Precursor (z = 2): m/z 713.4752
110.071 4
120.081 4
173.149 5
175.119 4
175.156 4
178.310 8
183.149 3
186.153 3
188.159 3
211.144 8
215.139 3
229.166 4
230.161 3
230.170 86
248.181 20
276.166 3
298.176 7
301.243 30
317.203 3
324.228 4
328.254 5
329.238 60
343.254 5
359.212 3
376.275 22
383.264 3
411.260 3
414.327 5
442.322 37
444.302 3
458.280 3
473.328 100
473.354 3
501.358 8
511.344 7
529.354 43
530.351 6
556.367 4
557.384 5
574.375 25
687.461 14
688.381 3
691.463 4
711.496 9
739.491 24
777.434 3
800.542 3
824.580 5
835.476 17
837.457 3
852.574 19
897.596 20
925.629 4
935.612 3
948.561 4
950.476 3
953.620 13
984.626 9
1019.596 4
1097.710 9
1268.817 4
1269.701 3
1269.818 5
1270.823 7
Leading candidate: (+229.16)-VISPLLTPK(+229.16) [99%]
Modified residues: a TMT 6/10/11-plex tag on the N-terminus and a TMT 6/10/11-plex tag on K9; Theoretical neutral mass: 1424.9372 Da; Mass error: -1.0 ppm; Intensity explained: 78%; Bonds covered: 8 of 8; From protein: Epidermal growth factor receptor kinase substrate 8-like protein 3 (Eps8l3, Q91WL0); Protein positions: 346-354; Protein's organism: Mus musculus
Explained peaks:
376.275  y(1)
473.328  y(2)
574.375  y(3)
687.461  y(4)
800.542  y(5)
897.596  y(6)
984.626  y(7)
1097.710  y(8)
329.238  b(1)
442.322  b(2)
529.354  b(3)
739.491  b(5)
852.574  b(6)
953.620  b(7)
556.367  y(3)-18
511.344  b(3)-18
935.612  b(7)-18
301.243  a(1)
414.327  a(2)
501.358  a(3)
711.496  a(5)
824.580  a(6)
925.629  a(7)
183.149  int PL-28
211.144  int PL
215.139  int LT
298.176  int ISP
324.228  int PLL
411.260  int ISPL
230.170  whole tag

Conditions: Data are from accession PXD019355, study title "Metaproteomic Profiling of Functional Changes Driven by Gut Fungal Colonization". The sample was sourced from Mus musculus. Conditions of this sample: material: jejunal tissue. Digestion protease: trypsin. Fragmentation by HCD; spectra measured on Orbitrap Fusion Lumos.